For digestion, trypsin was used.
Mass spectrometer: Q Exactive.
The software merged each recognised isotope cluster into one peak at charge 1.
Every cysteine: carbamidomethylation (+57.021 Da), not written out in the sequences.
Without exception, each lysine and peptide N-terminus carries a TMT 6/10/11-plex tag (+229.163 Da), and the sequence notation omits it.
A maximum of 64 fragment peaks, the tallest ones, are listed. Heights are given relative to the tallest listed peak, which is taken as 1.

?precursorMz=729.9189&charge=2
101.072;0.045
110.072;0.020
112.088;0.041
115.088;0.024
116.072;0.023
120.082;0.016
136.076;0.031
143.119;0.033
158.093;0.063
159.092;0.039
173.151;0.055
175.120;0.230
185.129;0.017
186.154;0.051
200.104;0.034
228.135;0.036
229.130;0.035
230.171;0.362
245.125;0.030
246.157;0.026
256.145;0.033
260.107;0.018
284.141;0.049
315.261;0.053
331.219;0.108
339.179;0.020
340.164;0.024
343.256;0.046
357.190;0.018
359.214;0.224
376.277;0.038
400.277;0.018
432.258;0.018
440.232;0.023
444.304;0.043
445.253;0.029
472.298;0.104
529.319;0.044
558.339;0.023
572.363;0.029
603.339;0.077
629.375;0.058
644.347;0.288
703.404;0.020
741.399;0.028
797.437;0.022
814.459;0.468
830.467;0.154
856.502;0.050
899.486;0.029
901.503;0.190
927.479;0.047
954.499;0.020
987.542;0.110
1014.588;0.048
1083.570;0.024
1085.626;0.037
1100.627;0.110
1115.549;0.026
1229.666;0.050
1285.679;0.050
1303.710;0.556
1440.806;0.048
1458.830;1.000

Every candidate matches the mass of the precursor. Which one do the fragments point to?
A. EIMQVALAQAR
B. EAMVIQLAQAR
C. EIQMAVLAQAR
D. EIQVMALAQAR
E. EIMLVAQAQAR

Candidate A. Matched b and y ion counts: 15 for A, 9 for B, 11 for C, 13 for D and 12 for E.

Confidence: 0.99
Ions assigned: {"immonium Q": 101.072, "immonium R-NH3": 112.088, "y1-NH3": 158.093, "y1": 175.120, "y2-NH3": 229.130, "whole tag": 230.171, "y2": 246.157, "a1": 331.219, "y3-NH3": 357.190, "b1": 359.214, "a2": 444.304, "y4": 445.253, "b2": 472.298, "y5": 558.339, "b3": 603.339, "y6": 629.375, "b5": 830.467, "y8": 856.502, "b6": 901.503, "y9": 987.542, "b7": 1014.588, "b8": 1085.626, "y10": 1100.627, "precursor": 1458.830}